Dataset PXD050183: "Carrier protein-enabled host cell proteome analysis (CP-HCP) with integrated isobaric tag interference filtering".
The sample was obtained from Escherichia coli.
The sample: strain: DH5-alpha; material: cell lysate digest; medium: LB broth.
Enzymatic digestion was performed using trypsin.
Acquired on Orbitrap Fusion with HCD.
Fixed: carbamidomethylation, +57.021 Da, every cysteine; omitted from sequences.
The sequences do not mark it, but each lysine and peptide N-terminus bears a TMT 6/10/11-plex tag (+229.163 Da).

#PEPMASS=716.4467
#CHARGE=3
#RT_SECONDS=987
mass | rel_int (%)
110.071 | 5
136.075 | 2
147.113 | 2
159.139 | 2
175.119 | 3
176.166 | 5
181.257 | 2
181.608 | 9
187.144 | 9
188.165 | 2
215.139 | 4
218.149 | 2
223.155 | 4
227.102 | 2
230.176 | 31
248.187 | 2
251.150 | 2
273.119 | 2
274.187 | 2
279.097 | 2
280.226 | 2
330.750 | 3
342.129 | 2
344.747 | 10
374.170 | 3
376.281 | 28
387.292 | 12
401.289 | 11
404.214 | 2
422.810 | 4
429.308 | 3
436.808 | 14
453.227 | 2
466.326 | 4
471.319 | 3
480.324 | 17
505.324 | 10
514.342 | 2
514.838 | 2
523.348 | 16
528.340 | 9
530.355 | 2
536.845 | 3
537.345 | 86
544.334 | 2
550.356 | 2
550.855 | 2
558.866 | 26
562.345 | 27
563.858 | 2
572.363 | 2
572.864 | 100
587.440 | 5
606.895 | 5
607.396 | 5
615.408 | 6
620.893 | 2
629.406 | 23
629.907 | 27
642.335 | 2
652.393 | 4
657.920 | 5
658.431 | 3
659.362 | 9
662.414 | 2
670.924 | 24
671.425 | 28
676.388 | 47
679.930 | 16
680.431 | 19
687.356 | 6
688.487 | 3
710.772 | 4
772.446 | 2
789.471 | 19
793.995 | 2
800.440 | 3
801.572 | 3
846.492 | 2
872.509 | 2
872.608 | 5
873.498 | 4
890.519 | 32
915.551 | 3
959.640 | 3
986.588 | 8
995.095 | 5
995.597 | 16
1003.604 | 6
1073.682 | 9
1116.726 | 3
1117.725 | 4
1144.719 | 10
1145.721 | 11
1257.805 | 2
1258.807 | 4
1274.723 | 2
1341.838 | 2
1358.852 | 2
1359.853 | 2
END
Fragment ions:
344.75	b2^2+
376.28	y1
401.29	b3^2+
436.81	b4^2+
471.32	b5-H2O^2+
480.32	b5^2+
505.32	y2
528.34	b6-H2O^2+
537.35	b6^2+
544.33	y3-H2O
562.35	y3
563.86	b7-H2O^2+
572.86	b7^2+
587.44	b1
620.89	b8-NH3^2+
629.41	b8^2+
629.91	b8^2+ M+1
659.36	y4-NH3
670.92	b9-H2O^2+
671.43	b9-NH3^2+
676.39	y4
679.93	b9^2+
680.43	b9^2+ M+1
688.49	b2
710.77	precursor-NH3^3+
772.45	y5-NH3
789.47	y5
801.57	b3
872.51	y6-H2O
872.61	b4
873.50	y6-NH3
890.52	y6
959.64	b5
986.59	y7-NH3
1003.60	y7
1073.68	b6
1116.73	a7
1117.73	a7 M+1
1144.72	b7
1145.72	b7 M+1
1257.81	b8
1341.84	b9-NH3
1358.85	b9
1359.85	b9 M+1
Possible peptides:
1) KTIASNAITINGEK - 0.99
Molecular formula: C86[13C]12H170N21[15N]3O28
Monoisotopic mass: 2146.2930 Da
Error: +11.8 ppm
Cleavages seen: 13 of 13
Species: Escherichia coli
Order not shown by the fragments: none